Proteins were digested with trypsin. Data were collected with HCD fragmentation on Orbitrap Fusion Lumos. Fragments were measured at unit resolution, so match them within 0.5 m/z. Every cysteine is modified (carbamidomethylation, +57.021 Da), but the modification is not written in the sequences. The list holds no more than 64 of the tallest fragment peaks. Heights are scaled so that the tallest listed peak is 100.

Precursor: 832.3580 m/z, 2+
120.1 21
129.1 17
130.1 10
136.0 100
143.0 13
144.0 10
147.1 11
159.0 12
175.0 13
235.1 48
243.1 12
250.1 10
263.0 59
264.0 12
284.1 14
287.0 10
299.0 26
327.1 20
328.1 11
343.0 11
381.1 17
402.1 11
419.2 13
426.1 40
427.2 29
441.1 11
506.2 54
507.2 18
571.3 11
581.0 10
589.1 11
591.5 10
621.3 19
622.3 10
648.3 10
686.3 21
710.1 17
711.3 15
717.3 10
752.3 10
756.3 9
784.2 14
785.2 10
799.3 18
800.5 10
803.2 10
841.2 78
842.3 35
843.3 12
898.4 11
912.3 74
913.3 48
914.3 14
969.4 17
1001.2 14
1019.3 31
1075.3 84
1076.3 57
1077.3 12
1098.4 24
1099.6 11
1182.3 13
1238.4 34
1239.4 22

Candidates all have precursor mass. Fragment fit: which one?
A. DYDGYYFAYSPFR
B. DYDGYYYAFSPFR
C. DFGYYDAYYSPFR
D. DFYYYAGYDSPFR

(D)

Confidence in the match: 0.99
Interpreted peaks: imm. F 120.1; imm. Y 136.0; y1 175.0; a2 235.1; b2 263.0; y3-NH3 402.1; y3 419.2; b3 426.1; y4 506.2; y4 M+1 507.2; b4 589.1; y5 621.3; y5 M+1 622.3; b5 752.3; y6 784.2; y7 841.2; y7 M+1 842.3; y8 912.3; y8 M+1 913.3; y9 1075.3; y9 M+1 1076.3; y10 1238.4; y10 M+1 1239.4